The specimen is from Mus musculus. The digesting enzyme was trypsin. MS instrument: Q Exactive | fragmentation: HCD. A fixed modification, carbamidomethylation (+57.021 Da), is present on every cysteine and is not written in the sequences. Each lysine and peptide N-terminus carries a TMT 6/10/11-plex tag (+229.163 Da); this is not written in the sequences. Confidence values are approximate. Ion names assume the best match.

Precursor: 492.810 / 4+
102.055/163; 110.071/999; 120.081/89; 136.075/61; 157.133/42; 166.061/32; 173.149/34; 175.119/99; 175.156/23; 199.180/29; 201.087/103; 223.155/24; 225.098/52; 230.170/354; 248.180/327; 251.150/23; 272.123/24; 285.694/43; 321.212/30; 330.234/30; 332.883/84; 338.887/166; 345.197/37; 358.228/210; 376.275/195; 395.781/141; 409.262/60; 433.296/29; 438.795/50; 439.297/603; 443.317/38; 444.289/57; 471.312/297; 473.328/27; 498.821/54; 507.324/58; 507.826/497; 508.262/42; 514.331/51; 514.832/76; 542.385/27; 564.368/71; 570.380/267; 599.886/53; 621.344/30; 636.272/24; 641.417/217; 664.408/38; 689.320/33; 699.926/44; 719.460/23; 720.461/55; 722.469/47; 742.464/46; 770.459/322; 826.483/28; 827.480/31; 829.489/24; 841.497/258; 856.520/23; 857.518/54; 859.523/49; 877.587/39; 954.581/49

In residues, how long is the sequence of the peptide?
It contains 12 residues.

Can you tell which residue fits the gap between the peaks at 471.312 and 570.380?
That is a gap of 99.068, so it matches valine (V) (residue mass 99.068).

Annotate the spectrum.
376.28 is y1 +K, 395.78 is y3++ +GK, 877.59 is y4 +S, 439.30 is y4++, 507.83 is y5++ +H, 338.89 is y5+++, 564.37 is y6++ +I, 599.89 is y7++ +A, 664.41 is y8++ +E, 699.93 is y9++ +A, 358.23 is b1 +Q, 471.31 is b2 +L, 570.38 is b3 +V, 641.42 is b4 +A, 770.46 is b5 +E, 841.50 is b6 +A, 954.58 is b7 +I, 498.82 is y5-H2O++, 330.23 is a1, 443.32 is a2, 542.39 is a3, 742.46 is a5, 201.09 is int AE, 223.16 is int IH-CO, 225.10 is int HS, 251.15 is int IH, 272.12 is int AEA, 102.06 is E immonium, 110.07 is H immonium, 230.17 is whole tag

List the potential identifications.
1. QLVAEAIHSGKK (99%)

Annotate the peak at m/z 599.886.
The signal at m/z 599.886 is annotated y7++: the last 7 residues (AIHSGKK), charge 2+.

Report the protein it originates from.
Solute carrier family 4 (anion exchanger), member 1, adaptor protein (Slc4a1ap, E9PX68), residues 358 to 369.

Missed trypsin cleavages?
Total missed: 1 (after K11).